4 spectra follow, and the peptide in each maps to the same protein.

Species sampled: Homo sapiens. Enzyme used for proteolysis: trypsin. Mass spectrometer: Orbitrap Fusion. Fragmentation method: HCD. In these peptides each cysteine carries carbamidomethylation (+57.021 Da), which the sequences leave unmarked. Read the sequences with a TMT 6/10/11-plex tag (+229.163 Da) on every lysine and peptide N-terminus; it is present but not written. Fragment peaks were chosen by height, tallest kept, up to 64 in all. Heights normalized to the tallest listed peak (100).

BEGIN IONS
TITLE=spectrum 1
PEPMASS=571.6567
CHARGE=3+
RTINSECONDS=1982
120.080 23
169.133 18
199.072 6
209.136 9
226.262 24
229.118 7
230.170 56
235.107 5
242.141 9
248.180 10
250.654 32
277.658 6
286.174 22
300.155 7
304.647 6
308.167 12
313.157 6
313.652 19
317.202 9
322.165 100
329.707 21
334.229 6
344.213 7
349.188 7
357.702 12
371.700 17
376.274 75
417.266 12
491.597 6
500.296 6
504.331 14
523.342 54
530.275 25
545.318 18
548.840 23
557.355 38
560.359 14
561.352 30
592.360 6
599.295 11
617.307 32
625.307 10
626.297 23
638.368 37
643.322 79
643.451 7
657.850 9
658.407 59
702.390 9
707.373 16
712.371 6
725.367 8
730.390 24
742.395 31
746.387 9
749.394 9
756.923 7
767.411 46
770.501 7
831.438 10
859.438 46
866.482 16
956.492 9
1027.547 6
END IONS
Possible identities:
- GQDSIEPVPGQK (0.99)
Fragment assignments:
230.17 → intact tag
329.71 → y4(2+)
376.27 → y1
504.33 → y2
530.28 → b3
548.84 → y8(2+)
561.35 → y3
599.30 → b4-H2O
617.31 → b4
658.41 → y4
712.37 → b5-H2O
730.39 → b5
831.44 → a6
859.44 → b6
956.49 → b7

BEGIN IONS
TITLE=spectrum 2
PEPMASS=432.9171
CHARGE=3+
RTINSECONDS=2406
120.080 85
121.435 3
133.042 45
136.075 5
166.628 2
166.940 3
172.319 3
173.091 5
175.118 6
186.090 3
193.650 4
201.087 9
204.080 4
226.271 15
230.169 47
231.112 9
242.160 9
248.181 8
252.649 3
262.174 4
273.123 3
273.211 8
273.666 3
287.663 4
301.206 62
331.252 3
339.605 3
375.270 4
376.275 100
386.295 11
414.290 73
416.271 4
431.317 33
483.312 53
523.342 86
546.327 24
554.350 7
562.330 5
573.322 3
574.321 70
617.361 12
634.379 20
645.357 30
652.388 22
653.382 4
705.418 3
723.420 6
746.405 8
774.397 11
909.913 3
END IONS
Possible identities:
- ALCAEFK (0.99)
Fragment assignments:
120.08 → immonium F
133.04 → immonium C(cam)
173.09 → internal-AE-CO
201.09 → internal-AE
230.17 → intact tag
262.17 → y2(2+)
273.21 → a1
301.21 → b1
376.28 → y1
386.30 → a2
414.29 → b2
523.34 → y2
546.33 → a3
574.32 → b3
617.36 → a4
634.38 → y3-H2O
645.36 → b4
652.39 → y3
705.42 → y4-H2O
723.42 → y4
746.41 → a5
774.40 → b5

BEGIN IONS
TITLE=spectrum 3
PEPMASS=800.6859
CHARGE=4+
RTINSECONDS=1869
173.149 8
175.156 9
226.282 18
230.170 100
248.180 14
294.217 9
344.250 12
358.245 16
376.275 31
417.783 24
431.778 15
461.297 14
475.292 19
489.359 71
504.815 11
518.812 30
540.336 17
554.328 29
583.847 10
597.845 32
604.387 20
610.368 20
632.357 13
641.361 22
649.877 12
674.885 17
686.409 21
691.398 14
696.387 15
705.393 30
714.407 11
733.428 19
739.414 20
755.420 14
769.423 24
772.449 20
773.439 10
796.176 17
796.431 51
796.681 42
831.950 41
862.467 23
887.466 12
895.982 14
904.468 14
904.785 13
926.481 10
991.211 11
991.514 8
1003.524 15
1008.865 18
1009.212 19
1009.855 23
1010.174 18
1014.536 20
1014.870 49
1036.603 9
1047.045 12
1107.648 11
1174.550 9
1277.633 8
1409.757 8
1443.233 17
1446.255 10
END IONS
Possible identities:
- KQFSSASSQQGQEEKEEDLK (0.99)
Fragment assignments:
230.17 → intact tag
294.22 → b1(2+)
358.25 → b2(2+)
376.28 → y1
431.78 → b3(2+)
475.29 → b4(2+)
489.36 → y2
518.81 → b5(2+)
554.33 → b6(2+)
597.85 → b7(2+)
604.39 → y3
610.37 → y6(2+)
632.36 → b8-H2O(2+)
641.36 → b8(2+)
674.89 → y7(2+)
696.39 → b9-H2O(2+)
705.39 → b9(2+)
733.43 → y4
739.41 → y8(2+)
769.42 → b10(2+)
796.18 → parent-H2O(4+)
796.43 → parent-NH3(4+)
796.68 → parent-NH3(4+) iso1
831.95 → y10(2+)
862.47 → y5
887.47 → y11-NH3(2+)
895.98 → y11(2+)
904.47 → b18(3+)
926.48 → b13(2+)
1003.52 → y13(2+)
1036.60 → b5
1047.05 → y14(2+)
1107.65 → b6
1409.76 → b9

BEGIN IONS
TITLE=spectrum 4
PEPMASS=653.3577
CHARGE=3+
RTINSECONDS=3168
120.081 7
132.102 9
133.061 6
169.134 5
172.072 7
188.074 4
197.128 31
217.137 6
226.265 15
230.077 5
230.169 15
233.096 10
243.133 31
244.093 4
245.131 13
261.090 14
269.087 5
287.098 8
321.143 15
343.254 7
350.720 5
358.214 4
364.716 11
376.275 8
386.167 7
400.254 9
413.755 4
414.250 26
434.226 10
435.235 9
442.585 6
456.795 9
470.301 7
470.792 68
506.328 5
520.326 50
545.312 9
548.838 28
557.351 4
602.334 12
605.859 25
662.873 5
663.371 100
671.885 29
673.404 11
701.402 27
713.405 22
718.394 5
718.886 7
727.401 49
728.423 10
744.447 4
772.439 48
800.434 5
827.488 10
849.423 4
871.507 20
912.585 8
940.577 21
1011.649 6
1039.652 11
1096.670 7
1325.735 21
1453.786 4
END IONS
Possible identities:
- RVNEVIVGNDQLMEI (0.99)
Fragment assignments:
132.10 → y1
172.07 → internal-GN
217.14 → internal-LM-CO
230.08 → internal-ND
230.17 → intact tag
233.10 → internal-ME-CO
243.13 → y2-H2O
244.09 → internal-NE
245.13 → internal-LM
261.09 → internal-ME
287.10 → internal-GND
364.72 → b4(2+)
386.17 → internal-VGND
414.25 → b5(2+)
470.79 → b6(2+)
520.33 → b7(2+)
548.84 → b8(2+)
605.86 → b9(2+)
663.37 → b10(2+)
718.39 → b11-H2O(2+)
718.89 → b11-NH3(2+)
727.40 → b11(2+)
728.42 → b4
827.49 → b5
912.59 → a6
940.58 → b6
1011.65 → a7
1039.65 → b7
1096.67 → b8
1325.74 → b10
1453.79 → b11

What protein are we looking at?
Translation initiation factor eIF2B subunit gamma (EIF2B3, Q9NR50).

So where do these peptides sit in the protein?
ALCAEFK (62-68), GQDSIEPVPGQK (135-146), KQFSSASSQQGQEEKEEDLK (235-254), RVNEVIVGNDQLMEI (438-452).

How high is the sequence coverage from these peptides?
That is 54 of 452 residues, so 12%.